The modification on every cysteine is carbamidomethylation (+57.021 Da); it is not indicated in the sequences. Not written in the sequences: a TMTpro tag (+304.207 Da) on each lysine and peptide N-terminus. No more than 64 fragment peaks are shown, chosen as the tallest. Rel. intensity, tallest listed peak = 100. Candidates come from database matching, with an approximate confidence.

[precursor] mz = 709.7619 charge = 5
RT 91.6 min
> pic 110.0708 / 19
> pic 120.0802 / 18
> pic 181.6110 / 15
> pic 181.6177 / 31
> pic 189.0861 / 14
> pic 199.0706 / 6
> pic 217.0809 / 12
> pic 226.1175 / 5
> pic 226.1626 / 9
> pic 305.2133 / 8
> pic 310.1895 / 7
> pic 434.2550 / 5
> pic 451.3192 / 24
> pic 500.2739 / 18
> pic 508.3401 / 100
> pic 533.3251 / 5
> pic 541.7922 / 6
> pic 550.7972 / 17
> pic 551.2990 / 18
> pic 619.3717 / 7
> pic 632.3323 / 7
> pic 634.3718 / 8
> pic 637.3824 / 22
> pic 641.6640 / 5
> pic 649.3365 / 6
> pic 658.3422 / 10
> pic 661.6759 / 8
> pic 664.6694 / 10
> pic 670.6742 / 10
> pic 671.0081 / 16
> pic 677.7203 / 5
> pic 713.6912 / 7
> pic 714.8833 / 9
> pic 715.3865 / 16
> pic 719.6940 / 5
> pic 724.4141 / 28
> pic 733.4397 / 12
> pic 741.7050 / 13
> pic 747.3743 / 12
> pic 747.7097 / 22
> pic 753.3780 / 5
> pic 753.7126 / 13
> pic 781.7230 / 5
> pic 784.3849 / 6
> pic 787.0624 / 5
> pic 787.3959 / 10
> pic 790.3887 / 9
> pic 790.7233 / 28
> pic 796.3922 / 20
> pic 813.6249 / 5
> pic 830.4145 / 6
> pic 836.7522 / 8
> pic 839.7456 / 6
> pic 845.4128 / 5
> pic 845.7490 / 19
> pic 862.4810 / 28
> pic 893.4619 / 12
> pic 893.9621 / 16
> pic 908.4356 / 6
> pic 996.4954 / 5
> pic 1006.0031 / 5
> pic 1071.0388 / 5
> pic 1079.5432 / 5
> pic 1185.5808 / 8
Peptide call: EVTVEHTTNILEDHSFTEFMGVSEGK - high
Modifications: only the fixed ones | Formula: C143[13C]14H244N34[15N]4O52S | Intensity explained: 65% | Backbone bonds with an ion: 20 of 25 | From protein: Kinesin-like protein KIF13A (KIF13A, Q9H1H9) | Position in protein: 1720-1745 | Observed mass: 3543.773 Da | Order taken from the database: T8-N9, L11-D13, M20-V22
Fragment ions:
| m/z | ion |
|---|---|
| 508.3401 | y2 |
| 724.4141 | y4 |
| 862.4810 | b5 |
| 451.3192 | y1 |
| 637.3824 | y3 |
| 796.3922 | b18+++ |
| 110.0708 | Imm-H |
| 120.0802 | Imm-F |
| 500.2739 | b6++ |
| 551.2990 | b7++ 13C |
| 550.7972 | b7++ |
| 671.0081 | b15+++ 13C |
| 893.9621 | b13++ 13C |
| 189.0861 | internal SE-CO |
| 753.7126 | b17+++ 13C |
| 217.0809 | internal SE |
| 893.4619 | b13++ |
| 733.4397 | b4 |
| 658.3422 | b9++ |
| 670.6742 | b15+++ |
| 714.8833 | b10++ |
| 226.1626 | y1++ |
| 1185.5808 | b18-NH3++ |
| 305.2133 | intact tag |
| 634.3718 | b3 |
| 619.3717 | y3-H2O |
| 310.1895 | y3-H2O++ |
| 649.3365 | b9-H2O++ |
| 199.0706 | internal SE-H2O |
| 541.7922 | b7-H2O++ |
| 641.6640 | b14+++ |
| 845.4128 | b19+++ |
| 753.3780 | b17+++ |
| 533.3251 | b2 |
| 434.2550 | b1 |
| 996.4954 | b15-H2O++ |
| 719.6940 | b16+++ |

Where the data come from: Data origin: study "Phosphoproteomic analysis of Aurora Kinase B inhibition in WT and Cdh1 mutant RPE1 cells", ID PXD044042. Sampled organism(s): Homo sapiens. Urea lysis, reduction/alkylation, LysC/trypsin digestion, TMT16 labelling, pooling, Fe-NTA phosphopeptide enrichment, StageTip desalting; hrMS2 on Orbitrap Eclipse (flow-through fractionated by basic reverse phase for RTS-SPS-MS3). Experimental condition: strain: RPE1; material: cells; tmt mix: wild type and Cdh1 mutant, barasertib and untreated. Proteins were proteolysed with trypsin. Fragmentation: HCD; instrument: Orbitrap Eclipse.